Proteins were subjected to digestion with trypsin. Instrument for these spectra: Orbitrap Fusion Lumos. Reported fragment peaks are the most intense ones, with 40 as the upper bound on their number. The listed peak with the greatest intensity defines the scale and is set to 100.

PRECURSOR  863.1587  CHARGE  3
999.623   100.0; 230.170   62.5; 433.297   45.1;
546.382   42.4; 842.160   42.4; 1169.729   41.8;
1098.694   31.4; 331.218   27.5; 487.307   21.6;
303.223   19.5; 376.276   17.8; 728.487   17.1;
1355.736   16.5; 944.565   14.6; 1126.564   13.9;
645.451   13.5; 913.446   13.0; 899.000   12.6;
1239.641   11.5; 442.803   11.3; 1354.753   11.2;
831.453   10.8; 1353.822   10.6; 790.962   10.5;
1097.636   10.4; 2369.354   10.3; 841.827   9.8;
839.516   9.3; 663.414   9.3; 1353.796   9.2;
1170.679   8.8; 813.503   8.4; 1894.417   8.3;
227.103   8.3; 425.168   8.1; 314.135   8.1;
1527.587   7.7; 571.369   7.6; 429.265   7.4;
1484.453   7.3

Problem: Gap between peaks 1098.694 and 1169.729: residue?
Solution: They sit 71.035 apart, and that matches alanine (A) (residue mass 71.037).

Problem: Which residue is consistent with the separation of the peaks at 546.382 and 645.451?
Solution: The gap comes to 99.069. The residue that fits is valine (V), residue mass 99.068.

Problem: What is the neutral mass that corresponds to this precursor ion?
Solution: 2586.454 Da = 3 × (m/z − 1.00728).

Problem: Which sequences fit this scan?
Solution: [TMT6plex]-TPVK[TMT6plex]DVAPSPESEM[Oxidation]VLGK[TMT6plex]
Certainty: 0.99
Not ruled out: none found

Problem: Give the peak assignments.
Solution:
ion	m/z
b5	999.62
whole tag	230.17
y2	433.30
y3	546.38
b7	1169.73
b6	1098.69
b1	331.22
a1	303.22
y1	376.28
y5-CH4SO	728.49
y7-CH4SO	944.57
y4	645.45
b4^2	442.80
b9	1353.82
precursor-CH4SO^3	841.83
PVK[TMT6plex]DVA internal	839.52
PE internal	227.10
SPE internal	314.14

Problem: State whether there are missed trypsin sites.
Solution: 1 missed: after K4.

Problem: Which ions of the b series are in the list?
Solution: b1, b4, b5, b6, b7 and b9.

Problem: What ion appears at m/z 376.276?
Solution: The peak at m/z 376.276 comes from y1, that is, the last residue (K), charge 1+.